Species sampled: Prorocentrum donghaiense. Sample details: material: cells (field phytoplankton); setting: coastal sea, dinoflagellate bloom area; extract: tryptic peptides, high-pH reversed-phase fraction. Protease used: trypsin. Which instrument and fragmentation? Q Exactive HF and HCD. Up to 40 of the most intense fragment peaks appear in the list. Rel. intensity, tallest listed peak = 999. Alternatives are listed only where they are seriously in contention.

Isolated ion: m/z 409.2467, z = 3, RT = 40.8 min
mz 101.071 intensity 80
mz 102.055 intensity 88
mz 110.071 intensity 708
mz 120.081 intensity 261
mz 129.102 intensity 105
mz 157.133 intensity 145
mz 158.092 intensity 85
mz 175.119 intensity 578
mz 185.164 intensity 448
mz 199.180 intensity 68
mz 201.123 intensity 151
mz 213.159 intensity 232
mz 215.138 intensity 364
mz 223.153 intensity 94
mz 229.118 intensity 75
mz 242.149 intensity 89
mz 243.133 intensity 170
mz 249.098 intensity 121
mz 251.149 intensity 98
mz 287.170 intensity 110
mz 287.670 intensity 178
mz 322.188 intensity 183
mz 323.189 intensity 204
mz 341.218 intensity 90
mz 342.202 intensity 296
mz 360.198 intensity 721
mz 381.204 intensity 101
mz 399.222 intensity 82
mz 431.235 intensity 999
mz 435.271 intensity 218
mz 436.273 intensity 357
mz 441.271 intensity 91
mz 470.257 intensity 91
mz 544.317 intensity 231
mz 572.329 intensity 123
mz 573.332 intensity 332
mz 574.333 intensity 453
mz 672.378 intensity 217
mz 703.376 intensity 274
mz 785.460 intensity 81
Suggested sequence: VLEVIGALAGQR
Match probability: 99%
Chemical formula: C54H96N16O16
Bond coverage: 8 of 11
From protein: Protein kinase domain-containing protein (PCOR1329_LOCUS28547, A0ABN9SCD7)
Observed mass: 1224.718 Da
Assigned peaks: 101.071 -> imm(Q), 102.055 -> imm(E), 158.092 -> y1-17, 175.119 -> y1, 185.164 -> a2, 201.123 -> int. EV-28, 213.159 -> b2, 215.138 -> int. LE-28, 229.118 -> int. EV, 242.149 -> int. IGA, 243.133 -> int. LE, 341.218 -> int. VIGA, 342.202 -> b3, 360.198 -> y3, 399.222 -> int. EVIG, 431.235 -> y4, 441.271 -> b4, 544.317 -> y5, 672.378 -> y7, 785.460 -> y8